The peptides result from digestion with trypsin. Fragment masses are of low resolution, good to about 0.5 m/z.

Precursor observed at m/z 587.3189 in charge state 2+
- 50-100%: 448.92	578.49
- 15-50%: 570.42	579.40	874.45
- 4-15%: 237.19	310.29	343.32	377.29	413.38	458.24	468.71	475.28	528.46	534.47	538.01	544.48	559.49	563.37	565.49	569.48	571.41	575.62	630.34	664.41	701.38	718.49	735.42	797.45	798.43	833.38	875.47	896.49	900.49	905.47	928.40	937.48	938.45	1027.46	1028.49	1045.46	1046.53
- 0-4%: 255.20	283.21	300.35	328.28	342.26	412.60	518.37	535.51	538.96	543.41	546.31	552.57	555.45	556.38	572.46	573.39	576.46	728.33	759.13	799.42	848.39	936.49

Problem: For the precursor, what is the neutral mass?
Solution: 1172.623 Da; that is (m/z − 1.00728) times 2.

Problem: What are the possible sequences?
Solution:
#1 KGNPITADMVK 0.99

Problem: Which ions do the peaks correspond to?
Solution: 578.49 precursor-H2O^2 | 874.45 y8 | 1045.46 y10 | 797.45 b8 | 1027.46 b10 | 377.29 y3 | 1046.53 y10 iso1 | 875.47 y8 iso1 | 928.40 b9 | 798.43 b8 iso1 | 475.28 y4-NH3 | 546.31 y5-NH3

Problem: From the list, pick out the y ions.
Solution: y3, y8 and y10.

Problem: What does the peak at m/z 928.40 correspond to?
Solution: Identity of m/z 928.40: b9 - the first 9 residues (KGNPITADM), charge 1+.

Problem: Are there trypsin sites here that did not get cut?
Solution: Missed after K1; count 1.

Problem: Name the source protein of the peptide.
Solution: ATP-dependent 6-phosphofructokinase (A0A8W8NW87), residues 306 to 316; it is shared, with other genes numbering 2.